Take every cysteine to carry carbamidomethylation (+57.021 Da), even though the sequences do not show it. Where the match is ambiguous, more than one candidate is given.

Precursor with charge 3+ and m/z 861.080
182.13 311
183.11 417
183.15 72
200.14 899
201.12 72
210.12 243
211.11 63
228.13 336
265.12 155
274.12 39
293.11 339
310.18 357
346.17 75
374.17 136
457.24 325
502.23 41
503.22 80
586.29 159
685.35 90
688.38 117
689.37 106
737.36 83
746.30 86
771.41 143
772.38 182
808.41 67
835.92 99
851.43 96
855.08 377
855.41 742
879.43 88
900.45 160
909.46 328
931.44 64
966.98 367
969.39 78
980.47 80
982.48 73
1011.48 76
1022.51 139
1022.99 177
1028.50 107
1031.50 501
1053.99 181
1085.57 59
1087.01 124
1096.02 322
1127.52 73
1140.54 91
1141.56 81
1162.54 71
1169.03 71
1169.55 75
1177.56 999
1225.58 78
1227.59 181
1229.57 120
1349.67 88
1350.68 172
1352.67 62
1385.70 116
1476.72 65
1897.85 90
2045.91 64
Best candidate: QVYEEDFERPFLQQSVEFYK - confident, 99%
Elemental formula: C120H169N27O37
Monoisotopic mass: 2580.2173 Da
Explained intensity: 72%
Bonds covered: 15 of 19
Protein match: Cullin family profile domain-containing protein (100123007, A0A7M7HA55)
Position in protein: 218-237
Observed mass: 2580.218 Da
Assignments: y2 310.18, y3 457.24, y4 586.29, y5 685.35, y6 772.38, y7 900.45, y8 1028.50, y11 1385.70, y12++ 771.41, y13++ 835.92, y14++ 909.46, y15++ 966.98, y16++ 1031.50, y17++ 1096.02, y18++ 1177.56, b2 228.13, y8-NH3 1011.48, y16-NH3++ 1022.99, y17-H2O++ 1087.01, y18-NH3++ 1169.03, b2-H2O 210.12, b2-NH3 211.11, b3-NH3 374.17, b4-H2O 502.23, b4-NH3 503.22, b6-H2O 746.30, b17-H2O++ 1053.99, b18-H2O++ 1127.52, a2 200.14, precursor-H2O+++ 855.08, precursor-NH3+++ 855.41, internal YE-CO 265.12, internal YE 293.11

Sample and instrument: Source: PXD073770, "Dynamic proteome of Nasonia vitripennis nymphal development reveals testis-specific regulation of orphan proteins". Taxonomy: Nasonia vitripennis. Protein cleavage by trypsin. Spectrometer: Q Exactive HF.